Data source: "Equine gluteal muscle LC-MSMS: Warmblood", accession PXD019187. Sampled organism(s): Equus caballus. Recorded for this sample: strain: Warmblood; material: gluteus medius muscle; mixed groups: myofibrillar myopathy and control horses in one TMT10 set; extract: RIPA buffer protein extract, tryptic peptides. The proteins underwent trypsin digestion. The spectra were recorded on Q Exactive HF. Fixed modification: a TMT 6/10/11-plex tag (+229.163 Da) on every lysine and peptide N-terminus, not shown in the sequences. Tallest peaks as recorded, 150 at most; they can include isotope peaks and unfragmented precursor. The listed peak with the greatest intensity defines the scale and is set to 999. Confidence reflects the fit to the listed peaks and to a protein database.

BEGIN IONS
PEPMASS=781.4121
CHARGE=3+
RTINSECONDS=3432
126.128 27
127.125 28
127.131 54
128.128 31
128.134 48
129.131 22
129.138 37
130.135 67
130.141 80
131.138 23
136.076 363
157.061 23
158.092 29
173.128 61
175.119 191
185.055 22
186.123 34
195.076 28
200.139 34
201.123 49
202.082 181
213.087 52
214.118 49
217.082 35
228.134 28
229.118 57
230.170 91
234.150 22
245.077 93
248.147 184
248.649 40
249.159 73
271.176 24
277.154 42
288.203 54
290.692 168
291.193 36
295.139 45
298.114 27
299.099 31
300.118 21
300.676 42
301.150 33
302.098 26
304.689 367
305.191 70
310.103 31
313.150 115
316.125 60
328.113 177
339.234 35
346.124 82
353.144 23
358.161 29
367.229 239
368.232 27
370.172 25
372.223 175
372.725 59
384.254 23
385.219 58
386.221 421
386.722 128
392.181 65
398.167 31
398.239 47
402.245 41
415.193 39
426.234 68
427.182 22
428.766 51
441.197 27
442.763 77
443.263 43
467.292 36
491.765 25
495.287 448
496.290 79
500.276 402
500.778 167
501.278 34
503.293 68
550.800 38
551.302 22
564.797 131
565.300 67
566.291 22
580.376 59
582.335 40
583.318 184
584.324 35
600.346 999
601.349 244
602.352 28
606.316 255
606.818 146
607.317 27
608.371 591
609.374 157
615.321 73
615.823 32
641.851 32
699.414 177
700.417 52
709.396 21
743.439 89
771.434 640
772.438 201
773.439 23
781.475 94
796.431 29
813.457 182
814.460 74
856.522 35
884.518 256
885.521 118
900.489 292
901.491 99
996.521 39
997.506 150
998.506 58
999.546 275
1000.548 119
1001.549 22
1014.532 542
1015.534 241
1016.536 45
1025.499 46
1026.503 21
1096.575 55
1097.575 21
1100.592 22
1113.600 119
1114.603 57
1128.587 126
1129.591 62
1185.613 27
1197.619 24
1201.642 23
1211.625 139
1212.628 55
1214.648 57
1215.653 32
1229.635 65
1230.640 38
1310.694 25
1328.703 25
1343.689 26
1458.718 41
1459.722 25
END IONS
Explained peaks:
reporter	126.128
reporter	127.125
reporter	127.131
reporter	128.128
reporter	128.134
reporter	129.131
reporter	129.138
reporter	130.135
reporter	130.141
reporter	131.138
immonium Y	136.076
y_1-NH3	158.092
internal TV-CO	173.128
y_1	175.119
internal VN-CO	186.123
internal NI-CO	200.139
internal TV	201.123
internal NS	202.082
internal VN	214.118
internal DE-CO	217.082
internal NI	228.134
internal ID	229.118
cleaved tag	230.170
internal DE	245.077
b_2^2	248.147
b_2^2 isotope	248.649
internal LY-CO	249.159
y_2-NH3	271.176
internal LY	277.154
y_2	288.203
internal PTN-H2O	295.139
internal NSN-H2O	298.114
y_5^2	300.676
internal VNS	301.150
b_3^2	304.689
b_3^2 isotope	305.191
internal PTN	313.150
internal NSN	316.125
internal DET-H2O	328.113
a_1	339.234
internal DET	346.124
internal IDE	358.161
b_1	367.229
b_1 isotope	368.232
y_3-NH3	385.219
b_4^2	386.221
b_4^2 isotope	386.722
internal YID	392.181
y_3	402.245
internal VNSN	415.193
internal PTNI	426.234
b_5^2	442.763
b_5^2 isotope	443.263
a_2	467.292
b_6-NH3^2	491.765
b_2	495.287
b_2 isotope	496.290
b_6^2	500.276
b_6^2 isotope	500.778
b_6^2 2nd isotope	501.278
y_4	503.293
b_7^2	564.797
b_7^2 isotope	565.300
a_3	580.376
y_5-H2O	582.335
y_5-NH3	583.318
y_5-NH3 isotope	584.324
y_5	600.346
y_5 isotope	601.349
y_5 2nd isotope	602.352
b_8-H2O^2	606.316
b_8-H2O^2 isotope	606.818
b_8-H2O^2 2nd isotope	607.317
b_3	608.371
b_3 isotope	609.374
b_8^2	615.321
b_8^2 isotope	615.823
y_6	699.414
y_6 isotope	700.417
a_4	743.439
b_4	771.434
b_4 isotope	772.438
b_4 2nd isotope	773.439
y_7-NH3	796.431
y_7	813.457
y_7 isotope	814.460
a_5	856.522
b_5	884.518
b_5 isotope	885.521
y_8	900.489
y_8 isotope	901.491
y_9-H2O	996.521
y_9-NH3	997.506
y_9-NH3 isotope	998.506
b_6	999.546
b_6 isotope	1000.548
b_6 2nd isotope	1001.549
y_9	1014.532
y_9 isotope	1015.534
y_9 2nd isotope	1016.536
y_10-NH3	1096.575
y_10-NH3 isotope	1097.575
a_7	1100.592
y_10	1113.600
y_10 isotope	1114.603
b_7	1128.587
b_7 isotope	1129.591
y_11-NH3	1197.619
a_8	1201.642
b_8-H2O	1211.625
b_8-H2O isotope	1212.628
y_11	1214.648
y_11 isotope	1215.653
b_8	1229.635
b_8 isotope	1230.640
b_9-H2O	1310.694
b_9	1328.703
y_12	1343.689
y_13	1458.718
y_13 isotope	1459.722
ID: HQLYIDETVNSNVPTNIR
Probability: 0.99
Mods: only the fixed ones | Elemental formula: C99[13C]4H165N28[15N]O33 | Theoretical neutral mass: 2341.2229 Da | Error: -3.6 ppm | Backbone bonds with an ion: 17 of 17 | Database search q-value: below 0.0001 | Protein match: Fibrinogen beta chain (FGB, F6PH38) | Protein positions: 183-200